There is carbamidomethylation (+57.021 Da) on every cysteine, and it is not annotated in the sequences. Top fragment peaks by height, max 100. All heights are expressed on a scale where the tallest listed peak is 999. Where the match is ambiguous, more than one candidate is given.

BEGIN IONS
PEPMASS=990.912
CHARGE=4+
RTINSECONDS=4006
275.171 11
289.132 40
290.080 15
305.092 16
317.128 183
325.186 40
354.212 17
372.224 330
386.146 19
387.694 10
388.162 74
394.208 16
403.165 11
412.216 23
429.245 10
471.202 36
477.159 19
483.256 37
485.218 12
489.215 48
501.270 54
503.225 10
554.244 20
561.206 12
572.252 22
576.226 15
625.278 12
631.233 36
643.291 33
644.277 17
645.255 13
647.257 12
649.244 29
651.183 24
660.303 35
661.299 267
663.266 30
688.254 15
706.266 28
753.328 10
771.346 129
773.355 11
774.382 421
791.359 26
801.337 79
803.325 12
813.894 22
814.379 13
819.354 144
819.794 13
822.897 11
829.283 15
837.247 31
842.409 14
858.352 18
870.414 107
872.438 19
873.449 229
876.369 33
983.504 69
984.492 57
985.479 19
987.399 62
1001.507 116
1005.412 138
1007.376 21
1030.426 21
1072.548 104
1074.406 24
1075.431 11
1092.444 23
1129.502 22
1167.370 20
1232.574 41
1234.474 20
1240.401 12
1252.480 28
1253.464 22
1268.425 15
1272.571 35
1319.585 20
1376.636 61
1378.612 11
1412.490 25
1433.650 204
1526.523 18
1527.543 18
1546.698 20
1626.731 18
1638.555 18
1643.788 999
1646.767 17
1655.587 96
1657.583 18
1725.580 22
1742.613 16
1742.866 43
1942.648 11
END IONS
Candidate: CGVATCGLGESCCNESCGVCVPLGGSCAQVICEPAGK
How sure: firm
Modifications: only the fixed ones; Formula: C154H254N48O58S8; Share of listed intensity explained: 83%; Cleavages seen: 27 of 36
Explained peaks:
275.17  y3
289.13  a3
290.08  CE internal
305.09  SCG internal
317.13  b3
325.19  PLGG internal
354.21  y4-H2O
372.22  y4
387.69  y7(2+)
388.16  b4
403.17  ICE internal
412.22  PLGGS internal
471.20  b5-H2O
477.16  CGVC internal
483.26  y5-H2O
489.22  b5
501.27  y5
572.25  PLGGSC internal
631.23  b6-H2O
643.29  y6-H2O
644.28  y6-NH3
649.24  b6
660.30  y12(2+)
661.30  y6
688.25  b7-H2O
706.27  b7
774.38  y7
791.36  a8
801.34  b8-H2O
813.89  y16-NH3(2+)
819.35  b8
858.35  b9-H2O
873.45  y8
876.37  b9
983.50  y9-H2O
984.49  y9-NH3
987.40  b10-H2O
1001.51  y9
1005.41  b10
1072.55  y10
1092.44  b11
1232.57  y11
1234.47  b12-H2O
1252.48  b12
1376.64  y13
1412.49  b13
1433.65  y14
1638.56  b15-NH3
1643.79  y16
1655.59  b15
1725.58  b16-NH3
1742.61  b16
1742.87  y17
1942.65  b18-NH3

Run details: Material from Sordaria macrospora was analysed. Digested with trypsin.